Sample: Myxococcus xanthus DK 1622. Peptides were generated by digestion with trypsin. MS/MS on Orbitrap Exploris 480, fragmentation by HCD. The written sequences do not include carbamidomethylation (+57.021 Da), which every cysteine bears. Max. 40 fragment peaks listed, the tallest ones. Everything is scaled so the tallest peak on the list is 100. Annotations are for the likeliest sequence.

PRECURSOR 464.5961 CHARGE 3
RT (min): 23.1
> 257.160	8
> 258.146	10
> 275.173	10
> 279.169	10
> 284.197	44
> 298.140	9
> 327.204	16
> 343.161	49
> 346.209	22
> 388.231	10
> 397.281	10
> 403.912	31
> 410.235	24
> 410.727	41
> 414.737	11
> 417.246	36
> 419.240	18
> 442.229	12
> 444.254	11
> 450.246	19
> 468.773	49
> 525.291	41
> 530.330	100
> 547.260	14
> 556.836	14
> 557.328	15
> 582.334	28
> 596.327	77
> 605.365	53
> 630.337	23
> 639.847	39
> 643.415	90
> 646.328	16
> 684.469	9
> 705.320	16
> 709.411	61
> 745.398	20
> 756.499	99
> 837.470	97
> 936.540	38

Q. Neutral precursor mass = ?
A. Taking the proton mass 1.00728 off the m/z and then multiplying by 3 gives 1390.766 Da.

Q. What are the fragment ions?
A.
m/z 837.47: y7
m/z 596.33: y5
m/z 709.41: y6
m/z 343.16: b3
m/z 468.77: y8 2+
m/z 410.73: y7-NH3 2+
m/z 525.29: y4
m/z 639.85: y11 2+
m/z 936.54: y8
m/z 582.33: y10 2+
m/z 450.25: QIAH internal
m/z 419.24: y7 2+
m/z 327.20: NLV internal
m/z 442.23: DNLV internal
m/z 388.23: y3
m/z 257.16: y2-NH3

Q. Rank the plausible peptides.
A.
- LDNLVQIAHNVR | 99%
Likely also present: AVILLAAQK/2 at m/z 463.81, with y2 275.17, b3 284.20, y3 346.21, b4 397.28, y4 417.25, y5 530.33, y6 643.42, y7 756.50